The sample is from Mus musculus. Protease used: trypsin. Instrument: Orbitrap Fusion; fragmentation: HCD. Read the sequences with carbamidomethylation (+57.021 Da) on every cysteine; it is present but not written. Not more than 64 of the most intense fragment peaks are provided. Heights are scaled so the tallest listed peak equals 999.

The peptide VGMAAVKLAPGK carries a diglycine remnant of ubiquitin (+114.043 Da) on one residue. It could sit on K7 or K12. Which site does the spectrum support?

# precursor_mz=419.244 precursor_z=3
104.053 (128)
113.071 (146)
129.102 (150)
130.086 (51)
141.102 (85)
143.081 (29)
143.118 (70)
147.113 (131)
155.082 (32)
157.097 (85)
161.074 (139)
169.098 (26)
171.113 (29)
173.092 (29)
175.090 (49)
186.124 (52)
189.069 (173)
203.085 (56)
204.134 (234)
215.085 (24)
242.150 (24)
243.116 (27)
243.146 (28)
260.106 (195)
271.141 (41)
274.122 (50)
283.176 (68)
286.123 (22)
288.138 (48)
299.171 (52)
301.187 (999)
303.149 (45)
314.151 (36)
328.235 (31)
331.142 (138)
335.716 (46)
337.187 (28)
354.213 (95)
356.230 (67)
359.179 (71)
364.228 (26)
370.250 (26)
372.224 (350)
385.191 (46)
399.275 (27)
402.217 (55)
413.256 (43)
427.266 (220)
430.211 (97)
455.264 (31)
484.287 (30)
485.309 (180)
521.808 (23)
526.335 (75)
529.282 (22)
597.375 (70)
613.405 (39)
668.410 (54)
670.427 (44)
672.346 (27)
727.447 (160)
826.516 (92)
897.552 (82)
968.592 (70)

It sits on K7: VGMAAVK[GG]LAPGK. The modification must be on K7, not on K12, to fit y2 at 204.134, y3 at 301.187 and y4 at 372.224.

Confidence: confident, 99%
Peak assignments: 104.053: imm M, 129.102: a2, 130.086: y1-NH3, 141.102: int AP-CO, 143.081: int AA, 143.118: int AV-CO, 147.113: y1, 155.082: int PG, 157.097: b2, 161.074: int GM-CO, 169.098: int AP, 171.113: int AV, 175.090: int MA-CO, 186.124: y2-H2O, 189.069: int GM, 203.085: int MA, 204.134: y2, 242.150: int AAV, 260.106: int GMA, 274.122: int MAA, 283.176: y3-H2O, 288.138: b3, 301.187: y3, 328.235: int K[GG]L-CO, 331.142: int GMAA, 354.213: y4-H2O, 356.230: int K[GG]L, 359.179: b4, 364.228: y6²⁺, 372.224: y4, 402.217: a5, 427.266: int K[GG]LA, 430.211: b5, 484.287: int AAVK[GG], 485.309: y5, 526.335: int AVK[GG]L, 529.282: b6, 727.447: y6, 826.516: y7, 897.552: y8, 968.592: y9